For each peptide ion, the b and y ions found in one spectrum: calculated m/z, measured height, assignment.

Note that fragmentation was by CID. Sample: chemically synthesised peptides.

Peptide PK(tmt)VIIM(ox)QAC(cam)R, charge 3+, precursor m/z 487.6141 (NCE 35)
175.119(123) "y1"
228.163(137) "b2^2"
267.626(27) "y4^2"
277.697(821) "b3^2"
334.239(780) "b4^2"
335.150(164) "y2"
341.144(205) "y5^2"
390.781(397) "b5^2"
397.686(561) "y6^2"
406.187(260) "y3"
454.228(424) "y7^2"
455.318(917) "b2"
464.299(370) "b6^2"
503.762(192) "y8^2"
528.328(219) "b7^2"
534.245(438) "y4"
554.386(890) "b3"
563.846(219) "b8^2"
643.862(260) "b9^2"
667.470(342) "b4"
681.281(876) "y5"
682.391(274) "y9^2"
780.555(82) "b5"
794.365(999) "y6"
907.449(137) "y7"
927.590(14) "b6"

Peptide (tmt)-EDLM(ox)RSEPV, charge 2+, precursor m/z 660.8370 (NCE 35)
474.240(500) "b2"
553.771(999) "b7^2"
587.324(125) "b3"
847.434(375) "y7"

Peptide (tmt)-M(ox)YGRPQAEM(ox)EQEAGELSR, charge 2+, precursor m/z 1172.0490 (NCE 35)
632.336(799) "y6"
753.392(200) "b4"
889.437(999) "y8"
1084.993(200) "b17^2"
1178.583(200) "b8"
1454.661(599) "b10"
1590.706(400) "y14"
1711.762(400) "b12"
1968.863(200) "b15"

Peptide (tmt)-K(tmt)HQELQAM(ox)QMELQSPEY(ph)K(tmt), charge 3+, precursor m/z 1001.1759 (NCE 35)
376.276(100) "y1"
423.204(30) "y4^2"
426.776(40) "b3^2"
466.720(20) "y5^2"
491.298(60) "b4^2"
547.840(120) "b5^2"
587.428(150) "b1"
611.869(260) "b6^2"
619.305(110) "y2"
647.388(170) "b7^2"
651.813(30) "y8^2"
720.905(110) "b8^2"
724.487(40) "b2"
748.348(30) "y3"
781.362(30) "y10^2"
784.935(340) "b9^2"
845.401(909) "y4"
850.455(330) "b10^2"
852.546(70) "b3"
854.880(50) "y11^2"
890.398(40) "y12^2"
914.976(779) "b11^2"
932.433(729) "y5"
954.428(50) "y13^2"
971.518(649) "b12^2"
981.588(80) "b4"
1035.547(999) "b13^2"
1075.491(20) "y15^2"
1079.063(340) "b14^2"
1094.672(80) "b5"
1173.575(210) "y7"
1192.111(30) "b16^2"
1208.050(40) "y17^2"
1222.731(120) "b6"
1293.768(60) "b7"
1302.618(60) "y8"
1313.626(40) "b17^2"
1433.658(50) "y9"
1440.803(20) "b8"

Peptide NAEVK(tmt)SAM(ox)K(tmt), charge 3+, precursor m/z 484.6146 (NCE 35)
186.087(110) "b2"
262.159(50) "y2^2"
297.678(30) "y3^2"
315.130(100) "b3"
341.194(120) "y4^2"
376.276(240) "y1"
386.232(390) "b5^2"
414.198(130) "b4"
429.748(120) "b6^2"
465.266(869) "b7^2"
519.823(450) "y5^2"
523.311(999) "y2"
538.784(180) "b8^2"
569.357(270) "y6^2"
594.348(110) "y3"
633.878(130) "y7^2"
681.380(220) "y4"
771.456(30) "b5"

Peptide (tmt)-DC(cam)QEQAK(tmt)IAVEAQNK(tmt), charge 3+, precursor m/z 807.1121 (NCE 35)
345.197(90) "b1"
376.276(90) "y1"
490.319(150) "y2"
505.228(30) "b2"
618.377(200) "y3"
633.286(50) "b3"
659.845(809) "b7^2"
689.414(410) "y4"
716.387(659) "b8^2"
729.956(180) "y9^2"
751.906(999) "b9^2"
762.329(200) "b4"
765.474(90) "y10^2"
818.457(280) "y5"
829.504(150) "y11^2"
865.961(759) "b11^2"
890.388(90) "b5"
894.025(70) "y12^2"
901.480(280) "b12^2"
917.525(290) "y6"
958.054(60) "y13^2"
961.425(100) "b6"
965.509(250) "b13^2"
988.562(400) "y7"
1022.530(300) "b14^2"
1038.070(300) "y14^2"
1101.646(190) "y8"
1318.683(20) "b7"
1431.767(30) "b8"
1458.904(20) "y9"
1502.804(20) "b9"

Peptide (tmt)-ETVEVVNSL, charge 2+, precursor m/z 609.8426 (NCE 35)
219.134(98) "y2"
333.177(314) "y3"
432.245(216) "y4"
460.260(20) "b2"
531.314(118) "y5"
559.329(510) "b3"
660.356(78) "y6"
688.371(176) "b4"
787.440(744) "b5"
886.508(999) "b6"
1000.551(333) "b7"

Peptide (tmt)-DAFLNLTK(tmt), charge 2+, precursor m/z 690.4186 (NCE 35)
345.197(999) "b1"
376.276(500) "y1"
416.234(559) "b2"
477.323(729) "y2"
563.303(959) "b3"
590.407(500) "y3"
676.387(539) "b4"
704.450(759) "y4"
790.430(649) "b5"
817.534(739) "y5"
903.514(480) "b6"
964.603(500) "y6"
1004.561(260) "b7"
1035.640(899) "y7"

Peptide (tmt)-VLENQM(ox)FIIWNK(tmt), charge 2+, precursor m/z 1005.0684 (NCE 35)
329.239(166) "b1"
376.276(166) "y1"
442.323(166) "b2"
490.319(333) "y2"
571.365(333) "b3"
676.398(999) "y3"
685.408(166) "b4"
789.482(666) "y4"
813.467(333) "b5"
902.566(333) "y5"
960.502(166) "b6"
1049.635(333) "y6"
1107.571(166) "b7"
1220.655(333) "b8"
1333.739(500) "b9"
1438.771(166) "y9"
1680.898(166) "y11"

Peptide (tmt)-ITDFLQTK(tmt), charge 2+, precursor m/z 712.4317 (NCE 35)
343.254(150) "b1"
376.276(130) "y1"
444.302(80) "b2"
477.323(210) "y2"
541.308(20) "y7^2"
559.329(999) "b3"
605.382(200) "y3"
706.397(20) "b4"
718.466(80) "y4"
819.481(190) "b5"
865.534(839) "y5"
947.540(160) "b6"
980.561(160) "y6"
1048.588(60) "b7"
1081.609(370) "y7"

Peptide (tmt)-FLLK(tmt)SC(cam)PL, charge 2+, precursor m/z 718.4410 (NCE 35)
229.155(40) "y2"
377.239(160) "b1"
389.185(20) "y3"
473.783(20) "y6^2"
480.836(180) "b4^2"
490.323(210) "b2"
524.352(120) "b5^2"
530.325(10) "y7^2"
603.407(230) "b3"
604.367(999) "b6^2"
652.894(250) "b7^2"
833.475(140) "y5"
946.559(160) "y6"
960.665(50) "b4"
1047.697(40) "b5"
1059.643(140) "y7"
1207.727(100) "b6"

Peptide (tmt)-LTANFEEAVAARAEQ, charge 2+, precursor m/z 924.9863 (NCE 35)
343.254(90) "b1"
444.302(60) "b2"
503.257(20) "y4"
515.339(60) "b3"
574.294(40) "y5"
629.382(110) "b4"
645.331(100) "y6"
667.820(10) "y12^2"
744.400(70) "y7"
751.912(180) "b12^2"
776.450(80) "b5"
787.430(100) "b13^2"
815.437(230) "y8"
851.952(999) "b14^2"
905.493(140) "b6"
944.480(120) "y9"
1034.536(140) "b7"
1073.522(80) "y10"
1105.573(130) "b8"
1204.641(150) "b9"
1220.591(90) "y11"
1275.678(50) "b10"
1334.634(100) "y12"
1346.715(30) "b11"
1405.671(100) "y13"
1506.718(200) "y14"
1702.896(10) "b14"

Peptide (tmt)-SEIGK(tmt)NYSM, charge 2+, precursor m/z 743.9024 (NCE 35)
317.202(80) "b1"
446.245(509) "b2"
487.308(180) "b5^2"
544.329(579) "b6^2"
559.329(220) "b3"
616.350(100) "b4"
625.861(849) "b7^2"
669.377(999) "b8^2"
871.455(110) "y5"
928.476(549) "y6"
973.608(60) "b5"
1041.560(390) "y7"
1087.651(30) "b6"
1170.603(190) "y8"

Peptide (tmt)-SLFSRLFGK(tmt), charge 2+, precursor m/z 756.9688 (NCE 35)
317.202(354) "b1"
376.276(999) "y1"
410.748(32) "b5^2"
425.279(64) "y5^2"
430.286(419) "b2"
433.297(516) "y2"
468.795(32) "y6^2"
540.824(97) "b7^2"
542.329(97) "y7^2"
569.335(193) "b8^2"
577.355(354) "b3"
580.366(677) "y3"
598.871(226) "y8^2"
664.387(226) "b4"
693.450(999) "y4"
820.488(451) "b5"
849.551(161) "y5"
933.572(161) "b6"
936.583(290) "y6"
1080.640(226) "b7"
1083.651(419) "y7"
1137.662(451) "b8"
1196.735(290) "y8"